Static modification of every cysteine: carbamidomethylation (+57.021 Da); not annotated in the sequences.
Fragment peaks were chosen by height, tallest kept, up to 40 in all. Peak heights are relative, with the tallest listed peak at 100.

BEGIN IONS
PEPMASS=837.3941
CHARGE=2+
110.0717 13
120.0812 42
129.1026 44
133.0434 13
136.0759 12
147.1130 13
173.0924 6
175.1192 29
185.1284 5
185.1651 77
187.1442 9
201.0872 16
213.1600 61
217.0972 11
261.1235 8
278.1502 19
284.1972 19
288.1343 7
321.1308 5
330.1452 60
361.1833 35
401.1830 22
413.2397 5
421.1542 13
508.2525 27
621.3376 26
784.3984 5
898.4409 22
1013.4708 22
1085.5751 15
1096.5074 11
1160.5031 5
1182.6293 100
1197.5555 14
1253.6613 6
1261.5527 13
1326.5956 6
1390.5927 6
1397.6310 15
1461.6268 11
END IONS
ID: IVAETM[Oxidation]DNYLFGER, 99%
Molecular formula: C73H112N18O25S; Theoretical neutral mass: 1672.7767 Da; Error: -1.8 ppm; Bond coverage: 11 of 13; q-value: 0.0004; From protein: MKI67 FHA domain-interacting nucleolar phosphoprotein (Nifk, Q91VE6); Taxon: Mus musculus; Order not fixed by the main ion series: I1-V2, G12-E13
Fragment ions: [(120.08, "Imm-F"), (136.08, "Imm-Y"), (173.09, "internal AE-CO"), (175.12, "y1"), (185.17, "a2"), (201.09, "internal AE"), (213.16, "b2"), (284.20, "b3"), (361.18, "y3"), (413.24, "b4"), (508.25, "y4"), (621.34, "y5"), (784.40, "y6"), (898.44, "y7"), (1013.47, "y8"), (1096.51, "y9-CH4SO"), (1160.50, "y9"), (1197.56, "y10-CH4SO"), (1261.55, "y10"), (1326.60, "y11-CH4SO"), (1390.59, "y11"), (1397.63, "y12-CH4SO"), (1461.63, "y12")]

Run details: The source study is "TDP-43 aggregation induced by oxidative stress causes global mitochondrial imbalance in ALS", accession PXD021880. The sample material stems from Mus musculus. The protease used was trypsin. Measured on Q Exactive HF. Processing: isotope clusters collapsed and converted to charge 1; other peaks left as measured.